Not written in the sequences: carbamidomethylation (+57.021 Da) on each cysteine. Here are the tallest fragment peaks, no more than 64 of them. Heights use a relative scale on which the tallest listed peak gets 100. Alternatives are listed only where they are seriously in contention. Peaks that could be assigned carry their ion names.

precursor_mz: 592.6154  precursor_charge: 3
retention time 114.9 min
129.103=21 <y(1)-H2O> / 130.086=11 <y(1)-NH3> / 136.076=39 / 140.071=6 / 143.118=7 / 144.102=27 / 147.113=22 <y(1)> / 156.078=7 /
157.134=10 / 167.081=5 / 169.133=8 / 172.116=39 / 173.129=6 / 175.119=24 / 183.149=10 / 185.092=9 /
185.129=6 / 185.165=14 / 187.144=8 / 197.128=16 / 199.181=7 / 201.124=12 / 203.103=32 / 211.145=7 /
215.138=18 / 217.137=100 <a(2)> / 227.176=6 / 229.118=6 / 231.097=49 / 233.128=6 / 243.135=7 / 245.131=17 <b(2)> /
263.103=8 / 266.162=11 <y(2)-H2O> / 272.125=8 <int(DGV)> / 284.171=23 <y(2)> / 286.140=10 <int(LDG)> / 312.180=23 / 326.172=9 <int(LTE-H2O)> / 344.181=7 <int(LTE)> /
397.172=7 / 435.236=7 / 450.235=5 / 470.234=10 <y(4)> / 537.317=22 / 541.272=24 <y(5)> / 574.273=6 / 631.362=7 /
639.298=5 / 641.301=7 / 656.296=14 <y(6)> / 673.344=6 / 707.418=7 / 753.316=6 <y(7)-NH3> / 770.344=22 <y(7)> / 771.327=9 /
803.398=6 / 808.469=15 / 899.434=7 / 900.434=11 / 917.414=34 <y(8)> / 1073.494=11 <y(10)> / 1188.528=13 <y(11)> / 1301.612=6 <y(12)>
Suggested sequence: MLTELDGVFNDAGEHK
How sure: almost certain
Mass error: +2.7 ppm
Explained intensity: 41%
Protein match: glutamate synthase (NADH) (CELE_W07E11.1, K8F7V7)
Species: Caenorhabditis elegans
Observed mass: 1774.824 Da

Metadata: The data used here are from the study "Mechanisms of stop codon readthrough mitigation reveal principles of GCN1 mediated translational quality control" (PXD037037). Organisms in this study: Caenorhabditis elegans and Homo sapiens. Digestion was done with trypsin. Acquisition details: instrument Q Exactive HF, fragmentation HCD.